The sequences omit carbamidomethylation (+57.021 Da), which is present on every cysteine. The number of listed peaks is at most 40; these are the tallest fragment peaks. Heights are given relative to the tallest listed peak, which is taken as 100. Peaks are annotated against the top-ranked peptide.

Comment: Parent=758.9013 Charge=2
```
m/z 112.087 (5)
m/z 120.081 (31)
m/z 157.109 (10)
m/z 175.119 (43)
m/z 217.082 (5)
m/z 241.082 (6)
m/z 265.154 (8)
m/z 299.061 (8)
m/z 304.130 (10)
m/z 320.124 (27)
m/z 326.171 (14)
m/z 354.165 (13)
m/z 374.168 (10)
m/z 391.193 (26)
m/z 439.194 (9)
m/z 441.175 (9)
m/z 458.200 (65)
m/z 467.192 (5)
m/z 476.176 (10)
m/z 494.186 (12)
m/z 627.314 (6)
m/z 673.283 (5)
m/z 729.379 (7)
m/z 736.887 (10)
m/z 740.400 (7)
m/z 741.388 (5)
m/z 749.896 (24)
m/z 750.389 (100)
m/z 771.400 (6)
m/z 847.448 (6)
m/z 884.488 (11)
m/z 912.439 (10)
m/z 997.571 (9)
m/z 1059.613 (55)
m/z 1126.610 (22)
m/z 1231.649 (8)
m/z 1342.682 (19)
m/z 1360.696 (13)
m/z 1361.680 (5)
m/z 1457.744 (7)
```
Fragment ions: 175.119 = y1 +R | 391.193 = y3 +SE | 847.448 = y7 | 1059.613 = y9 +VL | 1231.649 = y11 +GD | 1360.696 = y12 +E | 458.200 = b4 | 771.400 = b7 +VLT | 884.488 = b8 +L | 997.571 = b9 +L | 1126.610 = b10 +E | 1342.682 = b12 +SE | 157.109 = y1-H2O | 374.168 = y3-NH3 | 729.379 = y6-NH3 | 441.175 = b4-NH3 | 749.896 = prec-H2O++ | 750.389 = prec-NH3++ | 217.082 = int(ES) | 112.087 = immonium R-NH3
Best hit: REGDVLTLLESER [0.99]
Modified residues: none; Chemical formula: C63H109N19O24; Monoisotopic mass: 1515.7893 Da; Precursor mass error: -0.8 ppm; Matched intensity: 68%; Protein match: Small ribosomal subunit protein eS28 (RPS28, P62857); Taxon: Homo sapiens; Residues whose order the peaks leave open: G3-D4, V5-L6, S11-E12

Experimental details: Species: Homo sapiens. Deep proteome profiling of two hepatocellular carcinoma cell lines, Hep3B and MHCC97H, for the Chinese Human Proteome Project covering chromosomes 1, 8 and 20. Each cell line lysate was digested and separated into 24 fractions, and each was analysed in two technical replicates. Experimental condition: run type: fraction series; strain: Hep3B; material: cells; health: hepatocellular carcinoma; method: Q Exactive, data-dependent LC-MS/MS; fraction: fraction 1. These are HCD spectra.